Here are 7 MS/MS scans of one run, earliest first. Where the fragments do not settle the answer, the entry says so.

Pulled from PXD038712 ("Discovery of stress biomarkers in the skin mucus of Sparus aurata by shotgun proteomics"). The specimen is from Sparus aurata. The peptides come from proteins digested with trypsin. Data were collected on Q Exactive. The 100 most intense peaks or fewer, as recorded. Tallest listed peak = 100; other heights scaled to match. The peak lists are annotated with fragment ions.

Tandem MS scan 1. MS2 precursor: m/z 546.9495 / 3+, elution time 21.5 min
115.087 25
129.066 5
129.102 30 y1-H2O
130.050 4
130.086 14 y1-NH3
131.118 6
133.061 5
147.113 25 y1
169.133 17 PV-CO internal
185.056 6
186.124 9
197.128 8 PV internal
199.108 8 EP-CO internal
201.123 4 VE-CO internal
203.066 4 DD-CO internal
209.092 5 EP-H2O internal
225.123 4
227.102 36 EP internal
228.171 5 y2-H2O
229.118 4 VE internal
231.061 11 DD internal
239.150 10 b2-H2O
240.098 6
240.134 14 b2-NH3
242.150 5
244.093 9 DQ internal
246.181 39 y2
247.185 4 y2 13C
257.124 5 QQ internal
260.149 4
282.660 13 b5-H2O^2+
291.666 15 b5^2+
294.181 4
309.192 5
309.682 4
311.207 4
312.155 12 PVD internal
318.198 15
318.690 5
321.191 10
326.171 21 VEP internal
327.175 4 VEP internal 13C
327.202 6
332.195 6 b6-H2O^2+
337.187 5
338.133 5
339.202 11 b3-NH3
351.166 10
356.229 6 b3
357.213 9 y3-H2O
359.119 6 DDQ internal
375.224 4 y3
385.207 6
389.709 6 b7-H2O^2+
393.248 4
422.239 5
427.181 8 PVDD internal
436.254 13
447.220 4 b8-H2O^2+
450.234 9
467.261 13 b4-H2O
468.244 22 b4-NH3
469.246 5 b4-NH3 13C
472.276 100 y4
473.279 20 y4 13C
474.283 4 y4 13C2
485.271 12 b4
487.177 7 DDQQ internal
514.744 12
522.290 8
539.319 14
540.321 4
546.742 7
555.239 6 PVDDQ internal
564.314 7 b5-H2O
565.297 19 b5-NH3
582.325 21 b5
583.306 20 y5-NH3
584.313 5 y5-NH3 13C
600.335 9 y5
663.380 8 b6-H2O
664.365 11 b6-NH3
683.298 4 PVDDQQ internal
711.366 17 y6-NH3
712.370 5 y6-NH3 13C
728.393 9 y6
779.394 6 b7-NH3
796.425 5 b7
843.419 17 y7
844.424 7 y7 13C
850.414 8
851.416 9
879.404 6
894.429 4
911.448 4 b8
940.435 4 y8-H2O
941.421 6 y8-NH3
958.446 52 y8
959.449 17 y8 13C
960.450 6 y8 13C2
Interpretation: QKVEPVDDQQPEVK (near certain, 99%)
Calculated mass: 1637.8261 Da | Precursor error: +0.4 ppm | Cleavages seen: 11 of 13 | Source protein: Kinectin 1 (KTN1, A0A671USX8)

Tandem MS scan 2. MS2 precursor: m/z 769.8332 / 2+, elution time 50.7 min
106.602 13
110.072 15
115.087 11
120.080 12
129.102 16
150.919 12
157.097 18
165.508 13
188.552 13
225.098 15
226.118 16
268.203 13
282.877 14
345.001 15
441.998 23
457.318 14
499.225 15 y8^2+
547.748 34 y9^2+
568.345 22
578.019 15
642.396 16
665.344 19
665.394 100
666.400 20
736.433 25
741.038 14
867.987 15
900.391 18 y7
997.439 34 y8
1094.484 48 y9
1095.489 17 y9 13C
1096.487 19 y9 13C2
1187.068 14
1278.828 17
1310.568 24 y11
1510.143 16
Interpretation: MPSEPPSYC(cam)DVTR (very likely, 90%)
Calculated mass: 1537.6541 Da | Precursor error: -1.5 ppm | Cleavages seen: 4 of 12 | Source protein: Thioredoxin-interacting protein (TXNIP, A0A671WEV4)

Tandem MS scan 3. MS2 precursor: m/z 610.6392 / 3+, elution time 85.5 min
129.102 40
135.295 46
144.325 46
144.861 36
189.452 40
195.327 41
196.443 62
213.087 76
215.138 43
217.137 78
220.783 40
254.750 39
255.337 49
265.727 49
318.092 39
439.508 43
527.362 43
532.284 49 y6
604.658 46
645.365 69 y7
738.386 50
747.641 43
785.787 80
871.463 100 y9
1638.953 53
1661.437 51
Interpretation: VIGSDPDFQPELAAAGSR (toss-up, 60%) / anything else (toss-up, 40%)

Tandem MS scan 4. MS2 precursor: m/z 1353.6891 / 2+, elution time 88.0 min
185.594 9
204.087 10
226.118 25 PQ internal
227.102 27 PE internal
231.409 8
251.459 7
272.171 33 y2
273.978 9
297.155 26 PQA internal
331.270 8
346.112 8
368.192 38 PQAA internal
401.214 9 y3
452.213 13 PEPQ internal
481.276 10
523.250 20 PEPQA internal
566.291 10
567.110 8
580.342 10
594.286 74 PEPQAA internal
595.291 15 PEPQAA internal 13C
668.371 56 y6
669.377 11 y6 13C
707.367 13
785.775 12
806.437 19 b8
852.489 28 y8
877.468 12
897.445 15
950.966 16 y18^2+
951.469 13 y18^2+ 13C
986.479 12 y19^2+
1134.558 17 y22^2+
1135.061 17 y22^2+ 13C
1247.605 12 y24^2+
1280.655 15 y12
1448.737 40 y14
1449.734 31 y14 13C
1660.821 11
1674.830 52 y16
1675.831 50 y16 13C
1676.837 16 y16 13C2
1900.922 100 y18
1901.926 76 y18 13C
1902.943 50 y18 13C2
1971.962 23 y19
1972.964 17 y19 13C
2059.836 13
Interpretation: IVPEPQAAPEPEPAPESDALPVAEPR (very likely, 90%)
Calculated mass: 2705.3548 Da | Precursor error: +3.3 ppm | Cleavages seen: 11 of 25 | Source protein: Reticulon (rtn4a, A0A671YGD4)

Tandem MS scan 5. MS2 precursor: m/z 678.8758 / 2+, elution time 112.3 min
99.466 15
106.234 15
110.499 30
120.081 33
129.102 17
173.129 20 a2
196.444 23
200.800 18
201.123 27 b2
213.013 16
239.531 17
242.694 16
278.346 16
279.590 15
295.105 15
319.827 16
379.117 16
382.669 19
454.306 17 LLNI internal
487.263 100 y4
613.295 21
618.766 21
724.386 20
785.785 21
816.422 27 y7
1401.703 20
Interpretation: SLLNILTDPNTR (very likely, 90%)
Calculated mass: 1355.7409 Da | Precursor error: -2.8 ppm | Cleavages seen: 3 of 11 | Source protein: Mediator complex subunit 15 (MED15, A0A671W2X2)

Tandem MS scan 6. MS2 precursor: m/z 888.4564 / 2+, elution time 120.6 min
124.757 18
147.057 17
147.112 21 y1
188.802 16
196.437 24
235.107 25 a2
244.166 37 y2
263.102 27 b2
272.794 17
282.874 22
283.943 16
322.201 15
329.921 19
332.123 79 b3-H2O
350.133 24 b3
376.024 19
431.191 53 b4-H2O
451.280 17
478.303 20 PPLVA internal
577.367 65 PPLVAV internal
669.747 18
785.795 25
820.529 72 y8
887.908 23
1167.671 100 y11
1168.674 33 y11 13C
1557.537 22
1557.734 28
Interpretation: DFSVC(cam)PSYPPLVAVPK (very likely, 90%)
Calculated mass: 1774.8964 Da | Precursor error: +1.0 ppm | Cleavages seen: 6 of 15 | Source protein: Myotubularin-related protein 9 (MTMR9, A0A671VPJ0)

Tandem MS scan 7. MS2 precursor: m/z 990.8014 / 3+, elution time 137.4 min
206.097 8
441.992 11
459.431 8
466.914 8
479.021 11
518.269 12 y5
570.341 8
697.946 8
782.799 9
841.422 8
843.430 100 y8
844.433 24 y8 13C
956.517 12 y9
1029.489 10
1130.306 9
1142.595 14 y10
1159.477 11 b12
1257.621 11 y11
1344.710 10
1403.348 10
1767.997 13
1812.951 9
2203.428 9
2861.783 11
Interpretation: ALAEEGGESGEELSPVSADWLPDLSAGQR (toss-up, 60%) / anything else (toss-up, 40%)